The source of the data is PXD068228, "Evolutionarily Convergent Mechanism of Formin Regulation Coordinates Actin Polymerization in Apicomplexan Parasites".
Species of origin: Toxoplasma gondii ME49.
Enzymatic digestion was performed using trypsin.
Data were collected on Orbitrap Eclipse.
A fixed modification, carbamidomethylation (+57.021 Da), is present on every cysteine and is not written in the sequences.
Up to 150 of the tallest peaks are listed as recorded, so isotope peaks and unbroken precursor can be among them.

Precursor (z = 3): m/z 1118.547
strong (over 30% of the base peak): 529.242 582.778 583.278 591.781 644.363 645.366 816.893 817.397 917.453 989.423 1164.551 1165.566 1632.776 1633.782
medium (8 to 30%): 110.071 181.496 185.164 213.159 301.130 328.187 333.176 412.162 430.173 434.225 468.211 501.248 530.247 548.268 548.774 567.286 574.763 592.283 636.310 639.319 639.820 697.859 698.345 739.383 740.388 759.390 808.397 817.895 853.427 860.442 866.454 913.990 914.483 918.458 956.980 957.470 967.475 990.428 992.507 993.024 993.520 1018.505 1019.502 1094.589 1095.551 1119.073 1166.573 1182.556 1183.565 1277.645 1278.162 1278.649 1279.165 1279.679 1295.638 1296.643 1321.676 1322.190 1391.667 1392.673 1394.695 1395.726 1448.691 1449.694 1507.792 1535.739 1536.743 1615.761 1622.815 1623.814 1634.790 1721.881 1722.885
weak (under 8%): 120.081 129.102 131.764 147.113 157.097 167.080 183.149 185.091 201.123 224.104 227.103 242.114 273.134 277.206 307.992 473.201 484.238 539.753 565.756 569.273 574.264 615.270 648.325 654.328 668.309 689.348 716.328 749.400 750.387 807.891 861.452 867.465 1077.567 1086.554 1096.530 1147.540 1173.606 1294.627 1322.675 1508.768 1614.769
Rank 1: HYEVPLNNQSIVLDVPSGPEFTGTDPLTGEK [probable, 90%]
Chemical formula: C149H229N37O51
Theoretical neutral mass: 3352.6463 Da
Intensity explained: 80%
Backbone bonds with an ion: 26 of 30
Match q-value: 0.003
Protein's organism: Toxoplasma gondii
Residues whose order the peaks leave open: H1-Y2, P5-L6, P26-L27, G29-E30
Fragment ions:
- y1 +K, 147.113
- y3 +GE, 333.176
- y4 +T, 434.225
- y6 +PL, 644.363
- y7 +D, 759.390
- y8 +T, 860.442
- y9 +G, 917.453
- y10 +T, 1018.505
- y11 +F, 1165.566
- y12 +E, 1294.627
- y13 +P, 1391.667
- y14 +G, 1448.691
- y15 +S, 1535.739
- y16 +P, 1632.776
- y16^2, 816.893
- y21^2, 1086.554
- b2 +HY, 301.130
- b3 +E, 430.173
- b4 +V, 529.242
- b6 +PL, 739.383
- b7 +N, 853.427
- b8 +N, 967.475
- b8^2, 484.238
- b9^2 +Q, 548.268
- b10 +S, 1182.556
- b10^2, 591.781
- b11 +I, 1295.638
- b11^2, 648.325
- b12 +V, 1394.695
- b12^2, 697.859
- b13 +L, 1507.792
- b14 +D, 1622.815
- b15 +V, 1721.881
- y1-H2O, 129.102
- y10-NH3^2, 501.248
- y14-NH3^2, 716.328
- y16-H2O, 1614.769
- y16-NH3, 1615.761
- y16-H2O^2, 807.891
- y21-H2O^2, 1077.567
- b3-H2O, 412.162
- b9-NH3^2, 539.753
- b10-H2O, 1164.551
- b10-H2O^2, 582.778
- b11-H2O, 1277.645
- b11-H2O^2, 639.319
- b12-NH3^2, 689.348
- a2, 273.134
- int PS-CO, 157.097
- int PS-H2O, 167.080
- int PS, 185.091
- int IV-CO, 185.164
- int SI, 201.123
- int IV, 213.159
- int PSG-H2O, 224.104
- int PE, 227.103
- int PSG, 242.114
- int VLD, 328.187
- int PSGPE, 468.211
- int PLNNQ, 567.286
- H immonium, 110.071
- F immonium, 120.081
- b4 isotope, 530.247
- b9^2 isotope, 548.774
- b10-H2O^2 isotope, 583.278
- b10^2 isotope, 592.283
- b11-H2O^2 isotope, 639.820
- y6 isotope, 645.366
- b6 isotope, 740.388
- y16-H2O^2 isotope, 808.397
- y16^2 isotope, 817.397
- y16^2 2nd isotope, 817.895
- y8 isotope, 861.452
- y9 isotope, 918.458
- y10 isotope, 1019.502
- y11 isotope, 1166.573
- b10 isotope, 1183.565
- b11-H2O isotope, 1278.649
- b11 isotope, 1296.643
- y13 isotope, 1392.673
- y14 isotope, 1449.694
- y15 isotope, 1536.743
- b14 isotope, 1623.814
- y16 isotope, 1633.782
- y16 2nd isotope, 1634.790
- b15 isotope, 1722.885